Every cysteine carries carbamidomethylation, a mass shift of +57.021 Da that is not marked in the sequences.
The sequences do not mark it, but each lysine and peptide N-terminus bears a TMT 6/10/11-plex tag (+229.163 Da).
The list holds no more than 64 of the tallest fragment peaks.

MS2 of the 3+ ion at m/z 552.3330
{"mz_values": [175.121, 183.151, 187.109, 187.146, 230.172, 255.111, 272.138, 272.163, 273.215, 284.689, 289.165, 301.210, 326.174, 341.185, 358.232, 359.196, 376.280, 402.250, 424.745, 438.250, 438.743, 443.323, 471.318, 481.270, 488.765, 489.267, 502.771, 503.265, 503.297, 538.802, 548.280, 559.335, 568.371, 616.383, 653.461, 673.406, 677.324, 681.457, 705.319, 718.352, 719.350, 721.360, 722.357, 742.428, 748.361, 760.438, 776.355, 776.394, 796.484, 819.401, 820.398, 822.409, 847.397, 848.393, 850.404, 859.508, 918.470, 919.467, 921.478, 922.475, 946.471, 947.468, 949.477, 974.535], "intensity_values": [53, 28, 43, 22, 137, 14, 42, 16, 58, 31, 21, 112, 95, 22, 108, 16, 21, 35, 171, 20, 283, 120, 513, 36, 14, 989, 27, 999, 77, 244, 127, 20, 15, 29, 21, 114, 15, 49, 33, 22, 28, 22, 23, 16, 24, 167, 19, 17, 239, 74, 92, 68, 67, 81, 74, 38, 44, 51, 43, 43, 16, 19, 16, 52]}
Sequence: AGLPIDVSGLTINR
Estimated confidence: near certain
Taxon: Desulfitobacterium hafniense
Measured neutral mass: 1653.977 Da
Order not fixed by the main ion series: none
Ions assigned: 471.318 (b3); 796.484 (b6); 760.438 (y7); 230.172 (tag ion); 443.323 (a3); 673.406 (y6); 301.210 (b1); 358.232 (b2); 326.174 (int PID); 503.297 (y4); 273.215 (a1); 175.121 (y1); 974.535 (y9); 681.457 (b5); 272.138 (y2-NH3); 859.508 (y8); 402.250 (y3); 616.383 (y5); 289.165 (y2); 653.461 (a5); 359.196 (int SGLT); 272.163 (int GLT); 742.428 (y7-H2O); 568.371 (b4)

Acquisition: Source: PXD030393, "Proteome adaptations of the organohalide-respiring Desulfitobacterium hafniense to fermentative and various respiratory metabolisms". Material from Desulfitobacterium hafniense DCB-2 was analysed. Sample conditions: strain: DCB-2; material: cells; extract: OFF-Gel peptide fraction; fraction: 07. Digestion was done with trypsin. Instrument: Orbitrap Fusion Lumos (fragmentation by HCD).